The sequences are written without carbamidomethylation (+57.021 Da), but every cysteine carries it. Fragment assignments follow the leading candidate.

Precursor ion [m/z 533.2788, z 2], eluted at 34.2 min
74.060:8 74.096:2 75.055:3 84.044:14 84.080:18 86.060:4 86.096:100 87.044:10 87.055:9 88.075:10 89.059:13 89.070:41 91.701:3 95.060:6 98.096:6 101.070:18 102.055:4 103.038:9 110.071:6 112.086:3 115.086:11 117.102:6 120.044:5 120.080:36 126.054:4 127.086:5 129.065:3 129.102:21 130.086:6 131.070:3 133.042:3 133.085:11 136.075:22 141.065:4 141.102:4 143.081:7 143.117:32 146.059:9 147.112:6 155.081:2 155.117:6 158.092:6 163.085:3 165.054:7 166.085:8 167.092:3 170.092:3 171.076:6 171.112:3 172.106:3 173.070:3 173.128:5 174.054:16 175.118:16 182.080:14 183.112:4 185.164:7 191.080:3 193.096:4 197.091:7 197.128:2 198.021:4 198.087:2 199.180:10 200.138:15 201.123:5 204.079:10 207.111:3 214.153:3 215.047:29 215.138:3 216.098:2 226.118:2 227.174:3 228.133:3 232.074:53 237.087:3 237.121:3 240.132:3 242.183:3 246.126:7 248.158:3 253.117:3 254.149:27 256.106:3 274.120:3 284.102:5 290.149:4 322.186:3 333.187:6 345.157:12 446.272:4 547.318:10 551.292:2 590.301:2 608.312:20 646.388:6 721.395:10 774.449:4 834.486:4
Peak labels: Imm-T = 74.060, Imm-Q-NH3 = 84.044, Imm-L/I = 86.096, Imm-Q = 101.070, Imm-R-NH3 = 112.086, Imm-F = 120.080, Imm-C(cam) = 133.042, y1-NH3+ = 158.092, y1+ = 175.118, a2+ = 204.079, b2+ = 232.074, y2+ = 322.186, b3+ = 345.157, y4+ = 551.292, y5-H2O+ = 590.301, y5+ = 608.312, y6+ = 721.395, y7+ = 834.486
Interpretation: ACLIGTQFR
Probability correct: 0.99
Mods: only the fixed ones
Calculated monoisotopic mass: 1064.5437 Da
Precursor mass error: -0.6 ppm
Matched intensity: 35%
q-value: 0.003
Observed mass: 1064.543 Da

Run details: Protein cleavage by trypsin. Spectra were acquired by HCD fragmentation.